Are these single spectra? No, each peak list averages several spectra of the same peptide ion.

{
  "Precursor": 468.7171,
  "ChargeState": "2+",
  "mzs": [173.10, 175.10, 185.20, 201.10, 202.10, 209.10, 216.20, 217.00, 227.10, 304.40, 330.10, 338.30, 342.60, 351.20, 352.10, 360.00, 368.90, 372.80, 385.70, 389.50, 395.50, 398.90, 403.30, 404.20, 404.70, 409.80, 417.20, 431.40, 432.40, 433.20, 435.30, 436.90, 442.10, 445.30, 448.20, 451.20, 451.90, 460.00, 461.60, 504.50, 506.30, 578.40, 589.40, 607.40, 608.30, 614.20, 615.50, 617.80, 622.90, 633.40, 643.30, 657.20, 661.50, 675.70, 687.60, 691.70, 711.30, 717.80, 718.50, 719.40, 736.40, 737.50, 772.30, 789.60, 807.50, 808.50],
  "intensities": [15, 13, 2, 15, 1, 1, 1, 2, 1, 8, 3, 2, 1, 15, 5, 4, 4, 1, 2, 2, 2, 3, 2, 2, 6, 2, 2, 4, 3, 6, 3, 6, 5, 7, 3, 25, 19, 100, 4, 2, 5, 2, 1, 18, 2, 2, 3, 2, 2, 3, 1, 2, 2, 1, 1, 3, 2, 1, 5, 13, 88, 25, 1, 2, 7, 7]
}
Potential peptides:
#1 TVETSDER	0.95
Mods: none
Calculated mass: 935.4196 Da
Bond coverage: 5 of 7
Source protein: Uncharacterized protein YhiI (yhiI, P37626)
Protein positions: 297-304
Order not fixed by the main ion series: T1-V2, S5-D6
Explained peaks: 173.10 = a2, 175.10 = y1, 201.10 = b2, 330.10 = b3, 403.30 = a4, 431.40 = b4, 460.00 = prec-H2O^2, 506.30 = y4, 607.40 = y5, 608.30 = y5 iso1, 633.40 = b6, 718.50 = y6-H2O, 719.40 = y6-NH3, 736.40 = y6, 737.50 = y6 iso1

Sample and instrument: The material is from Escherichia coli. How were the ions fragmented? By CID. Low-resolution MS/MS; allow 0.5 m/z on fragment masses.